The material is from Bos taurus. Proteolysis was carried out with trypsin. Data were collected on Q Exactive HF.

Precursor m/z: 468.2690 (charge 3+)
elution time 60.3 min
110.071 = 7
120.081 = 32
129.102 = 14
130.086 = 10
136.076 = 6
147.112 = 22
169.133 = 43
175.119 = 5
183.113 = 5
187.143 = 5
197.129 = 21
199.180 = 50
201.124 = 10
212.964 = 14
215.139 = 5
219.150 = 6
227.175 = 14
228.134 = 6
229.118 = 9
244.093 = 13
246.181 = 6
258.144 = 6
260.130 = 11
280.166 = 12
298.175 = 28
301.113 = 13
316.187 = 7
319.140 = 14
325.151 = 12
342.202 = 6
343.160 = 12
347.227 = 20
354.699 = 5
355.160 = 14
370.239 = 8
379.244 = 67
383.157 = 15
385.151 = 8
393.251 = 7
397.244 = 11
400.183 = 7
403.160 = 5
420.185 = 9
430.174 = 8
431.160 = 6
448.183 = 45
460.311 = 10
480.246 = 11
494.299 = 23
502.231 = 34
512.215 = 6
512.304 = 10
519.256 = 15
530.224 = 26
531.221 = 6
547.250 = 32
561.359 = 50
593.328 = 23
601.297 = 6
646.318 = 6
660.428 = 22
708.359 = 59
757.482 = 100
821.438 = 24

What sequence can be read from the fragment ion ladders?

Neutral precursor mass: 1401.785 Da, from m/z 468.2690 at charge 3+.

y ladder as read from the C-terminus, with water plus a proton (19.018) as the base:
y1 147.112: +128.094 = K
y2 246.181: +99.069 = V
y3 347.227: +101.046 = T
y4 460.311: +113.084 = L/I
y5 561.359: +101.048 = T
y6 660.428: +99.069 = V
y7 757.482: +97.054 = P
Difference between MH+ and the last y ion: 645.31 = a gap, not read here

b series, N-terminal end first, starting from the mass of a proton (1.007):
b(n) 319.140: +318.133 = a gap, not read here
b(n) 448.183: +129.043 = E
b(n) 547.250: +99.067 = V
b(n) 646.318: +99.068 = V

The steps fix [gap 318.133]EVVPVTLTVK, where a mass stands for residues that they leave open. L stands for leucine or isoleucine, which have the same mass.

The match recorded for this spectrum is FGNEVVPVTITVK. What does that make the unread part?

318.133 = FGN (calculated 318.133)
The whole peptide comes to 1401.787 Da, against 1401.785 measured.

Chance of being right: 0.99
Identified fragments: 120.08 imm(F) | 129.10 y1-H2O | 130.09 y1-NH3 | 147.11 y1 | 169.13 int. VP-CO | 183.11 int. VT-H2O | 187.14 int. TI-CO | 197.13 int. VP | 201.12 int. VT | 215.14 int. TI | 229.12 int. EV | 244.09 int. NE | 246.18 y2 | 280.17 int. PVT-H2O | 298.18 int. PVT | 301.11 int. GNE | 316.19 int. TIT | 319.14 b3 | 325.15 int. NEV-H2O | 343.16 int. NEV | 347.23 y3 | 370.24 y7-H2O^2 | 379.24 y7^2 | 397.24 int. VPVT | 400.18 int. GNEV | 420.19 a4 | 430.17 b4-H2O | 431.16 b4-NH3 | 448.18 b4 | 460.31 y4 | 512.30 int. PVTIT | 519.26 a5 | 530.22 b5-NH3 | 547.25 b5 | 561.36 y5 | 646.32 b6 | 660.43 y6 | 757.48 y7